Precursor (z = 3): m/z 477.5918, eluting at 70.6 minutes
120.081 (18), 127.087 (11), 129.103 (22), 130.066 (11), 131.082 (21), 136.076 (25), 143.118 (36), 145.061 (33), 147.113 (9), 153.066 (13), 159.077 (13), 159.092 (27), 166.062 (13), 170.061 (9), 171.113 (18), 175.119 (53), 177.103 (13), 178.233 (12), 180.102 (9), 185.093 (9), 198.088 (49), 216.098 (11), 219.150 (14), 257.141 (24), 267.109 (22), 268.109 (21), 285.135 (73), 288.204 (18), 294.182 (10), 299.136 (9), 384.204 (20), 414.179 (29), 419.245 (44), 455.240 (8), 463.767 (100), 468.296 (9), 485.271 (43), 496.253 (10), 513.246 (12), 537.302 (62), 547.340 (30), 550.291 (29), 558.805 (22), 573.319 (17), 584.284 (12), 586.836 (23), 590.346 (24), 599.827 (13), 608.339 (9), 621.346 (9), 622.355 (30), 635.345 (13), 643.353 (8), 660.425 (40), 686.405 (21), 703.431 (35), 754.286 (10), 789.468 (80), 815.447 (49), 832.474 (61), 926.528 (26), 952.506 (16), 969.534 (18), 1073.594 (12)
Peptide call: GSAVFHEIK[Carbamyl]MLR
Certainty: 85%
Other possibilities: nothing close
Mods: carbamylation on K9
Matched intensity: 42%
Cleavages seen: 10 of 11
Measured neutral mass: 1429.754 Da
Fragment matches:
m/z 120.08: imm F
m/z 145.06: b2
m/z 175.12: y1
m/z 198.09: b3-H2O
m/z 216.10: b3
m/z 288.20: y2
m/z 384.20: int(VFH)
m/z 414.18: int(FHE)
m/z 419.25: y3
m/z 455.24: int(AVFH)
m/z 485.27: y7++
m/z 513.25: int(VFHE)
m/z 550.29: y8-NH3++
m/z 558.81: y8++
m/z 573.32: y4-NH3
m/z 590.35: y4
m/z 599.83: y9-NH3++
m/z 608.34: y9++
m/z 635.35: y10-NH3++
m/z 686.41: y5-NH3
m/z 703.43: y5
m/z 815.45: y6-NH3
m/z 832.47: y6
m/z 952.51: y7-NH3
m/z 969.53: y7

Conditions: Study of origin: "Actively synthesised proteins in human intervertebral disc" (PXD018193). Origin (species): Homo sapiens. Experimental condition: material: nucleus pulposus; treatment: ex vivo explant culture with heavy arginine and lysine in hypoxia (1% oxygen); time: 7 days; medium: arginine- and lysine-free alpha-MEM with 10% dialysed FBS, Arg6 and Lys4. Enzyme used for proteolysis: trypsin. Instrument: Orbitrap Fusion Lumos (fragmentation by HCD).